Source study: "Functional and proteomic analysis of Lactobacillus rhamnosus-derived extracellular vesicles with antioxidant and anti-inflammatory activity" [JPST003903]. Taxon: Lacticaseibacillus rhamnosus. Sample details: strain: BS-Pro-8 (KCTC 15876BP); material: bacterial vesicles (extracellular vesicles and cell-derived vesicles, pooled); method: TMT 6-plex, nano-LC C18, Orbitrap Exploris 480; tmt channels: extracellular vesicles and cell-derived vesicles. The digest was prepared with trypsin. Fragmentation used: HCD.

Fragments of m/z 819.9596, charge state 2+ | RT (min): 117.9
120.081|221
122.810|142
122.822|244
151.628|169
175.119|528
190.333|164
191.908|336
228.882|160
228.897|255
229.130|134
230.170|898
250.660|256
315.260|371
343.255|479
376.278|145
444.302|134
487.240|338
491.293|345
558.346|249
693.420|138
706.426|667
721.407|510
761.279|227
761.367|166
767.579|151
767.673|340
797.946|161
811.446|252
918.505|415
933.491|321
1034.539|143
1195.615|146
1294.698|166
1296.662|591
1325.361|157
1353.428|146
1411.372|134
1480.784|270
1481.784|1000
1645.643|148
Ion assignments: F immonium = 120.081, y1 = 175.119, y2-17 = 229.130, intact tag = 230.170, a1 = 315.260, b1 = 343.255, b2 = 444.302, b3 = 558.346, a4 = 693.420, y6 = 706.426, b4 = 721.407, prec-17^2 = 811.446, y8 = 918.505, b6 = 933.491, b7 = 1034.539, y10 = 1195.615, b9 = 1294.698, y11 = 1296.662
Interpretation: [TMT6plex]-ITNYPDTFIVAR, 0.99
Mods: a TMT 6/10/11-plex tag on the N-terminus
Monoisotopic mass: 1637.8980 Da
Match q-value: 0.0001
Observed mass: 1637.905 Da